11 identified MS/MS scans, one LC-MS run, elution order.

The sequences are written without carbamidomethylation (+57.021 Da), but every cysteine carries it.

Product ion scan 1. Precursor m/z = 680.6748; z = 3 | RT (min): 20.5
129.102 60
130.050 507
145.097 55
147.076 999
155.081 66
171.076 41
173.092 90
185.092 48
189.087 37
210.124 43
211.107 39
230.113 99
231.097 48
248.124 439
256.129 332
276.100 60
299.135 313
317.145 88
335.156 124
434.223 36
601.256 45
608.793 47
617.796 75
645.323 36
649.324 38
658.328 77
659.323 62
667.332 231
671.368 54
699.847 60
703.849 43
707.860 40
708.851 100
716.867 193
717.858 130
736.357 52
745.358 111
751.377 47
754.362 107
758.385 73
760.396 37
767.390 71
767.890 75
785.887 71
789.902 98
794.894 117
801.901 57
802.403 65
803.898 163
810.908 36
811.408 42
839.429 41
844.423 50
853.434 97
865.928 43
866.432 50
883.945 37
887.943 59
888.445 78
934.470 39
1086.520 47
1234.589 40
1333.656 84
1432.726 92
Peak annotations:
- y1, 147.076
- y2, 248.124
- y3, 335.156
- y4, 434.223
- y17(2+), 883.945
- y18(2+), 934.470
- b2, 173.092
- b15(2+), 754.362
- b16(2+), 803.898
- b17(2+), 853.434
- y1-NH3, 130.050
- y2-H2O, 230.113
- y2-NH3, 231.097
- y3-H2O, 317.145
- b2-H2O, 155.081
- b3-H2O, 256.129
- b15-H2O(2+), 745.358
- b16-H2O(2+), 794.894
- b17-H2O(2+), 844.423
- b18-H2O(2+), 887.943
- a2, 145.097
- int. TS-H2O, 171.076
- int. PS, 185.092
- int. TS, 189.087
- b18-H2O(2+) isotope, 888.445
Possible identities: {"ATTPSSQKKDTSSSTVVSTQ": "90%"}
Elemental formula: C82H142N24O36 | Bond coverage: 7 of 19 | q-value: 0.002

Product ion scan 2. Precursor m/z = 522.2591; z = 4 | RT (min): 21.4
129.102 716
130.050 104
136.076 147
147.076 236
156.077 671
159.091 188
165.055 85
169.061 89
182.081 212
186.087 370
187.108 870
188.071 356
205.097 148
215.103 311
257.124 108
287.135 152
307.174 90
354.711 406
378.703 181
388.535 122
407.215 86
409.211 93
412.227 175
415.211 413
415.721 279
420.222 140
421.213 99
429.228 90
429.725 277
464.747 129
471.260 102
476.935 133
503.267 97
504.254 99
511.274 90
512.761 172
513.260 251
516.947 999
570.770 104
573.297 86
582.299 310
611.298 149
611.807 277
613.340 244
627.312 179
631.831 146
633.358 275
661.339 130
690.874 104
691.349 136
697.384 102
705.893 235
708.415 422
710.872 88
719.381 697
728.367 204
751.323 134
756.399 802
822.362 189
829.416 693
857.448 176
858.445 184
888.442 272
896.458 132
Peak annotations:
- y1, 205.097
- y6, 751.323
- y7, 822.362
- b9(2+), 503.267
- b11(2+), 582.299
- b11(3+), 388.535
- b12(2+), 631.831
- b14(2+), 710.872
- b15(3+), 516.947
- b18(3+), 627.312
- b11-H2O(2+), 573.297
- b17-NH3(2+), 888.442
- Imm-W, 159.091
Possible identities: {"DDRPKGKHASAVASKEDSW at M+2": "90%"}
Elemental formula: C88H138N28O31 | Bond coverage: 7 of 18 | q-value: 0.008

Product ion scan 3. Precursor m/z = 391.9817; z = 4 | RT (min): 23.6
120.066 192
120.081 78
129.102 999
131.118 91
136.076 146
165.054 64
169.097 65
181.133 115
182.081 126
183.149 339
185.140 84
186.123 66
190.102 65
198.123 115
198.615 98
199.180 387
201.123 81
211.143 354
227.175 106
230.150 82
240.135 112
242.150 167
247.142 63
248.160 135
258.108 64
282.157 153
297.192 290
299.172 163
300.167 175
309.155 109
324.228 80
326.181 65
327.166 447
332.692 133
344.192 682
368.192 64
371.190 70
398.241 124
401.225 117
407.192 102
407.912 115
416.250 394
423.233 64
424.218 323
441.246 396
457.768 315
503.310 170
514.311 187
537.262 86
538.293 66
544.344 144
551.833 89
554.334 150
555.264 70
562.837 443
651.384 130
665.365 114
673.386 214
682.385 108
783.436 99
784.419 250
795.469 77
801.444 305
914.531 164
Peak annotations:
- y1, 120.066
- y2, 248.160
- y4, 416.250
- y5, 544.344
- y6, 673.386
- y7, 801.444
- y7(2+), 401.225
- y8, 914.531
- y8(2+), 457.768
- y9(2+), 514.311
- y10(2+), 562.837
- y11(3+), 407.912
- b2, 230.150
- b3, 344.192
- b4, 441.246
- b5, 538.293
- b6, 651.384
- y4-H2O, 398.241
- y7-H2O, 783.436
- y7-NH3, 784.419
- b3-H2O, 326.181
- b3-NH3, 327.166
- b4-H2O, 423.233
- b4-NH3, 424.218
- int. PA, 169.097
- int. PL-CO, 183.149
- int. LI-CO, 199.180
- int. PL, 211.143
- int. LI, 227.175
- int. IQ, 242.150
- int. QE, 258.108
- int. KPA, 297.192
- int. NPP, 309.155
- int. PLI, 324.228
- int. IQE, 371.190
Possible identities: {"KTNPPLIQEKPAKT": "99%"}
Elemental formula: C70H121N19O21 | Bond coverage: 11 of 13 | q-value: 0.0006

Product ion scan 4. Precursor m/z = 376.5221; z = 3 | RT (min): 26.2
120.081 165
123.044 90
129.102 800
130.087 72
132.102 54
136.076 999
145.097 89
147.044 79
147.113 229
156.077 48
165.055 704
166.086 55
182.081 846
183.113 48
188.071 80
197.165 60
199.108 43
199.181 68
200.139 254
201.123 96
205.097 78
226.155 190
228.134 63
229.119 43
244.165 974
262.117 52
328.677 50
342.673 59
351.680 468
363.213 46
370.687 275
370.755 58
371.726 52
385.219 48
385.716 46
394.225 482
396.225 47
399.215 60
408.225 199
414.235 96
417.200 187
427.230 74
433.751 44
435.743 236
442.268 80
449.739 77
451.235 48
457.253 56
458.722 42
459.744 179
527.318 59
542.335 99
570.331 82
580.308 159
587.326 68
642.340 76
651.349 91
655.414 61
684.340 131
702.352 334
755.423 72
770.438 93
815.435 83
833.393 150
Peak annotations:
- y1, 182.081
- b6, 587.326
- b7, 702.352
- b7(2+), 351.680
- b8, 815.435
- b8(2+), 408.225
- b7-H2O, 684.340
- b7-H2O(2+), 342.673
- b8-H2O(2+), 399.215
- Imm-Y, 136.076
Possible identities: {"SGRKGTDIMY": "90%"}
Elemental formula: C47H78N14O16S | Bond coverage: 4 of 9 | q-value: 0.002

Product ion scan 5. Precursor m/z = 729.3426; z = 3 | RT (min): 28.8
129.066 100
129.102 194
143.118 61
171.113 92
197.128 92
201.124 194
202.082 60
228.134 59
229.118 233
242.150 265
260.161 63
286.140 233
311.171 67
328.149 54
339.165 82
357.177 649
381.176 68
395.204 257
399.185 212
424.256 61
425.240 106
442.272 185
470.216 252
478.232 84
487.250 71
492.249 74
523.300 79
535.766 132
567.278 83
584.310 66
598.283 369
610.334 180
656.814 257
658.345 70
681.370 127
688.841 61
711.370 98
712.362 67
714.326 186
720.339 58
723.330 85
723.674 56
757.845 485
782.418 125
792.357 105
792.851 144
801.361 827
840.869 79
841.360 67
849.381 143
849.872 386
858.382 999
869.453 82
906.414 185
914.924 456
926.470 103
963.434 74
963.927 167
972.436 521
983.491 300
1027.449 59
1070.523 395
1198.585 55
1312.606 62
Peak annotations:
- y3, 395.204
- y4, 523.300
- y5, 610.334
- y6, 681.370
- y7, 782.418
- y8, 869.453
- y9, 926.470
- y10, 983.491
- y10(2+), 492.249
- y11, 1070.523
- y11(2+), 535.766
- y12, 1198.585
- y13(2+), 656.814
- y14(2+), 714.326
- y15(2+), 757.845
- y16(2+), 801.361
- y17(2+), 858.382
- y18(2+), 914.924
- y19(2+), 972.436
- b2, 129.066
- b3, 242.150
- b4, 357.177
- b6, 584.310
- y16-H2O(2+), 792.357
- y16-NH3(2+), 792.851
- y17-H2O(2+), 849.381
- y17-NH3(2+), 849.872
- y18-NH3(2+), 906.414
- y19-H2O(2+), 963.434
- y19-NH3(2+), 963.927
- b4-H2O, 339.165
- b6-NH3, 567.278
- p-NH3(3+), 723.330
- int. GL-CO, 143.118
- int. GL, 171.113
- int. LD-CO, 201.124
- int. NS, 202.082
- int. LN, 228.134
- int. LD, 229.118
- int. GLD, 286.140
Possible identities: {"AGLDLNSSDNQSGGSTASKGRY at M+1": "99%"}
Elemental formula: C87H141N29O37 | Bond coverage: 18 of 21 | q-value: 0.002

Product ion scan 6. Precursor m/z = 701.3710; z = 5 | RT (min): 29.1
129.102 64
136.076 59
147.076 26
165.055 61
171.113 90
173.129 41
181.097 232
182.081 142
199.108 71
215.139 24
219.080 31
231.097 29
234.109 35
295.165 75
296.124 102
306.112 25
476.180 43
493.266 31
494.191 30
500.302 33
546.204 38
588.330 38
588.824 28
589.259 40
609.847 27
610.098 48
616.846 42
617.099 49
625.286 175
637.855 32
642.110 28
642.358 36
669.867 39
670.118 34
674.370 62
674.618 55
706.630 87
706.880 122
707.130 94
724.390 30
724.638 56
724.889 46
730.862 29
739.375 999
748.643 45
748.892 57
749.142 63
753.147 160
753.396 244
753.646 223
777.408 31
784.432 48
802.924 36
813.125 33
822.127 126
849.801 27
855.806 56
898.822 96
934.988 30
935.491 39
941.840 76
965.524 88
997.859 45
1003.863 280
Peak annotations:
- y1, 182.081
- y2, 295.165
- y4, 493.266
- y20(3+), 739.375
- b10(2+), 500.302
- b23(3+), 784.432
- b24(3+), 822.127
- b25(3+), 855.806
- b26(3+), 898.822
- b27(3+), 941.840
- b28(3+), 965.524
- b29(3+), 1003.863
- a2, 173.129
- int. GI, 171.113
- int. PT-H2O, 181.097
- int. PT, 199.108
- int. IT, 215.139
- int. TE, 231.097
- Imm-Y, 136.076
Possible identities: {"SLSKGKGNKVSAEKVNKTHSVNGITEEADPTIY at M+1": "85%", "something else": "15%"}
Elemental formula: C150H249N43O53 | Bond coverage: 11 of 32 | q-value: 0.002

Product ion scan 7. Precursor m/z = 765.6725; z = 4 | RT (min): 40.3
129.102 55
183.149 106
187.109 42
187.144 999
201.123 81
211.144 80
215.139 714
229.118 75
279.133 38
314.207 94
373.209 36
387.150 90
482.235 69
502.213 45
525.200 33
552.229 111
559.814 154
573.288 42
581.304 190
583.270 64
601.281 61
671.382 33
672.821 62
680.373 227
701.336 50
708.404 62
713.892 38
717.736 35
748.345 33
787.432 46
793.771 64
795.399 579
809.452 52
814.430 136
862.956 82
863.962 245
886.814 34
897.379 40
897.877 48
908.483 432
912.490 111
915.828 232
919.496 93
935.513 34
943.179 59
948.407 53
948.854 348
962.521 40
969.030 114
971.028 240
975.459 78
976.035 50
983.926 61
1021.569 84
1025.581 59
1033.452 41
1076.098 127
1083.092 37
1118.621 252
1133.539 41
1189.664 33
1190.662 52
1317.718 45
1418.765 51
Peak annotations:
- y4, 482.235
- y5, 581.304
- y6, 680.373
- y7, 795.399
- y8, 908.483
- y9, 1021.569
- y10, 1118.621
- y10(2+), 559.814
- y11, 1189.664
- y13, 1317.718
- y14, 1418.765
- y25(3+), 886.814
- y26(3+), 915.828
- y27(3+), 948.854
- b2, 215.139
- b3, 314.207
- b18(2+), 935.513
- b19(2+), 971.028
- b21(2+), 1076.098
- b21(3+), 717.736
- b23(3+), 793.771
- b19-NH3(2+), 962.521
- a2, 187.144
- int. PI-CO, 183.149
- int. VS, 187.109
- int. ID-CO, 201.123
- int. PI, 211.144
- int. ID, 229.118
- y11 isotope, 1190.662
Possible identities: {"TLVSEQTRVNAAKNKTGAAPIIDVVRSGY at M+1": "90%"}
Elemental formula: C132H224N40O43 | Bond coverage: 13 of 28 | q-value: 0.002

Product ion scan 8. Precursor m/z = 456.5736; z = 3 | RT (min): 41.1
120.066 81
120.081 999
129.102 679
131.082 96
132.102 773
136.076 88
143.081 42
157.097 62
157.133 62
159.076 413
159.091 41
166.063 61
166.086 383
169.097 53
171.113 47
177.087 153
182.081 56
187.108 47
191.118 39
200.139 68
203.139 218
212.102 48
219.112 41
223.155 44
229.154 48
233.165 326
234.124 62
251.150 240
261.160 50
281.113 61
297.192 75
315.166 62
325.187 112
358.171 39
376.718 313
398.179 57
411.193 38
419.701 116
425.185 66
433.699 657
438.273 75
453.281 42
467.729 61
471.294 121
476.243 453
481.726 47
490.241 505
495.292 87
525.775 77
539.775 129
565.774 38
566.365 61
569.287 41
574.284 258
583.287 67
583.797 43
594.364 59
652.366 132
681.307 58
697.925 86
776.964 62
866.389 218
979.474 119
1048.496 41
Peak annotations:
- y1, 132.102
- y2, 203.139
- b3, 358.171
- b5, 681.307
- b7(2+), 398.179
- b8, 866.389
- b8(2+), 433.699
- b9, 979.474
- b9(2+), 490.241
- b10(2+), 539.775
- b11(2+), 583.287
- b8-NH3(2+), 425.185
- b9-NH3(2+), 481.726
- b11-H2O(2+), 574.284
- Imm-W, 159.091
Possible identities: {"KNDWHGGAIVSAL": "99%"}
Elemental formula: C61H94N18O18 | Bond coverage: 8 of 12 | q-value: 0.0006

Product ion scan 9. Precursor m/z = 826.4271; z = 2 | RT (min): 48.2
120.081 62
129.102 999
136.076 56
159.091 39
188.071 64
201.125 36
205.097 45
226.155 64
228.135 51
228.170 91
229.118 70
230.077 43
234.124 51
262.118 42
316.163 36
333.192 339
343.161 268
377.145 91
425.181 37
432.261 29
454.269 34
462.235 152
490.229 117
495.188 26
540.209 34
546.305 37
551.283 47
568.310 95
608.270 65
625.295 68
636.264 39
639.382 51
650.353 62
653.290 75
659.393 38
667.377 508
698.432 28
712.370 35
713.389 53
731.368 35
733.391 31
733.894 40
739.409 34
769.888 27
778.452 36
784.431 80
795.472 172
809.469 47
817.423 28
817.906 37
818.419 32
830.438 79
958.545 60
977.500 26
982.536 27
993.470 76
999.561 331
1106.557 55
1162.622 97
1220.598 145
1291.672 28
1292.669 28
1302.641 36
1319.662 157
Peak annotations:
- y1, 205.097
- y2, 333.192
- y3, 432.261
- y4, 546.305
- y5, 659.393
- y8, 999.561
- y9, 1162.622
- y11(2+), 712.370
- y12(2+), 769.888
- b2, 229.118
- b3, 343.161
- b4, 490.229
- b5, 653.290
- b8, 993.470
- b9, 1106.557
- b10, 1220.598
- b11, 1319.662
- y2-NH3, 316.163
- y8-NH3, 982.536
- y10-H2O, 1291.672
- y10-NH3, 1292.669
- b5-NH3, 636.264
- b11-NH3, 1302.641
- a2, 201.125
- a4, 462.235
- a5, 625.295
- p-H2O(2+), 817.423
- p-NH3(2+), 817.906
- int. PK, 226.155
- int. IN, 228.135
- int. VK, 228.170
- int. N(deam)N, 230.077
- int. NF-CO, 234.124
- int. NF, 262.118
- int. N(deam)NF, 377.145
- int. NFY, 425.181
- int. PKDI, 454.269
- int. N(deam)NFY, 540.209
- int. PKDIN, 568.310
- int. PKDINV, 667.377
- Imm-F, 120.081
- Imm-Y, 136.076
- Imm-W, 159.091
Possible identities: {"LN(deam)NFYPKDINVKW": "85%", "LNN(deam)FYPKDINVKW": "10%"}
Elemental formula: C79H114N18O21 | Bond coverage: 10 of 12

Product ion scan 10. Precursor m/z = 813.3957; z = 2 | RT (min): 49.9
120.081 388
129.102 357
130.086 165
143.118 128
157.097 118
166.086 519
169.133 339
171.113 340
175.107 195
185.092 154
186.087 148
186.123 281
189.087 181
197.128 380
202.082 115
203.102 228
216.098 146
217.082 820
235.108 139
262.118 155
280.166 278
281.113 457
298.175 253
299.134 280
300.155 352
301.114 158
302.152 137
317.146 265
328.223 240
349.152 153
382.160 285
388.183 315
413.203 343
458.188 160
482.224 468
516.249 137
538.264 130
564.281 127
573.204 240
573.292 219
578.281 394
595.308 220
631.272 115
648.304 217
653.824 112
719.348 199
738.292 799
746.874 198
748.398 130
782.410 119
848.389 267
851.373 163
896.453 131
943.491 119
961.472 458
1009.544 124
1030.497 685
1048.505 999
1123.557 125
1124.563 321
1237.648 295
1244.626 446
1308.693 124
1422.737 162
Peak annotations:
- y1, 166.086
- y2, 281.113
- y3, 382.160
- y5, 578.281
- b3, 301.114
- b6, 648.304
- b7, 719.348
- b8, 848.389
- b9, 961.472
- b10, 1048.505
- b12, 1244.626
- y14-H2O(2+), 746.874
- b10-H2O, 1030.497
- b11-H2O(2+), 564.281
- int. LSP-H2O, 280.166
- int. LSP, 298.175
- int. PVTD, 413.203
- Imm-F, 120.081
Possible identities: {"N(deam)GQPIHAELSPVTDF": "98%"}
Elemental formula: C72H108N18O25 | Bond coverage: 9 of 14 | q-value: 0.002

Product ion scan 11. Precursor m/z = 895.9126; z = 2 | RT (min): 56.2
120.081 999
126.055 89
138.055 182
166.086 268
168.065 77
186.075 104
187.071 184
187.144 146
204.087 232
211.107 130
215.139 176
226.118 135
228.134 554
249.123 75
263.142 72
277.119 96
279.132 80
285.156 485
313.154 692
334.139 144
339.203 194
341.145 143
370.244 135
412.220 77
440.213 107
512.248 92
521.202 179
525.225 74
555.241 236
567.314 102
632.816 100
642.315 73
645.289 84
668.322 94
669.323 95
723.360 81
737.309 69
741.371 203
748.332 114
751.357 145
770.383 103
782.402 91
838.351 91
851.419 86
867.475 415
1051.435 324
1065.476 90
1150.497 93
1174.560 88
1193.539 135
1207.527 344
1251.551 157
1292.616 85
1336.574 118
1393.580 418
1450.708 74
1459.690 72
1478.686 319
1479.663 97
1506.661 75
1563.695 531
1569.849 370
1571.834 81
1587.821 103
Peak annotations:
- y1, 166.086
- y2, 313.154
- y9, 1051.435
- y10, 1150.497
- y11, 1207.527
- y12, 1336.574
- y13, 1393.580
- y14, 1506.661
- y15, 1563.695
- b2, 228.134
- b3, 285.156
- b11, 1065.476
- b12, 1193.539
- b13, 1292.616
- b15, 1478.686
- b2-NH3, 211.107
- b8-NH3, 723.360
- int. GE, 187.071
- int. EF-CO, 249.123
- int. EF, 277.119
- int. GEF, 334.139
- Imm-F, 120.081
Possible identities: {"VQGLGEGVSTDQVGEFF and a sodium ion in place of a proton (+21.982 Da), position not fixed by the fragments": "90%"}

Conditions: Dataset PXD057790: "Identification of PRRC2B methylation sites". Organism(s): Homo sapiens. The sample: strain: HEK 293T; extract: chymotrypsin digest. Enzyme: chymotrypsin. Instrument = Q Exactive; fragmentation = HCD.